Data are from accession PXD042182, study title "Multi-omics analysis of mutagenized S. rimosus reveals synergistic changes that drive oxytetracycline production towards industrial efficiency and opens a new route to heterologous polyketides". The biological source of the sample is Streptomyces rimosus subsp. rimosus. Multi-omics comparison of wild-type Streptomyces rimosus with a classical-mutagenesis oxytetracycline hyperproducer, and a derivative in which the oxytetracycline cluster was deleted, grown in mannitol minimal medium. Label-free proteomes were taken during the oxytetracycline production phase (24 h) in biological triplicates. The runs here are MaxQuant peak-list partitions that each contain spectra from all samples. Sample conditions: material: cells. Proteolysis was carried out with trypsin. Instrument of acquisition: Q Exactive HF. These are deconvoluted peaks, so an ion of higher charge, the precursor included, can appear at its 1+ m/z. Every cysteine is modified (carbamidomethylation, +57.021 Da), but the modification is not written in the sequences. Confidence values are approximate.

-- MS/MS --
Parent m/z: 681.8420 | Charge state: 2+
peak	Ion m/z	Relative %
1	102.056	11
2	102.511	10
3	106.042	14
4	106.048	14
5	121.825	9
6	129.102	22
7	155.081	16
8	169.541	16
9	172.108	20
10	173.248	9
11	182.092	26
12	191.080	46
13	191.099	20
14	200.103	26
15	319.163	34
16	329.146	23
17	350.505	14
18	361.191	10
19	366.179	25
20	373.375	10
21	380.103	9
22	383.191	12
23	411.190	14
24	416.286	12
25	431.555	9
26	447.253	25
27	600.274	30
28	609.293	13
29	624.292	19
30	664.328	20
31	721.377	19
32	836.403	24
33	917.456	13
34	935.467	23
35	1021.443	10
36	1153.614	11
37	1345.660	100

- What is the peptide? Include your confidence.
  QAEVVDHHKGDK (confident)

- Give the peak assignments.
  102.06 = immonium E, 129.10 = y1-H2O, 172.11 = a2, 182.09 = b2-H2O, 200.10 = b2, 319.16 = y3, 329.15 = b3, 361.19 = y6++, 411.19 = b4-NH3, 447.25 = y4, 600.27 = b11-NH3++, 609.29 = y11-NH3++, 624.29 = b6-H2O, 721.38 = y6, 836.40 = y7, 917.46 = y8-H2O, 935.47 = y8

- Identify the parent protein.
  Large ribosomal subunit protein bL21 (rplU, A0ABY3Z751), residues 60 to 71.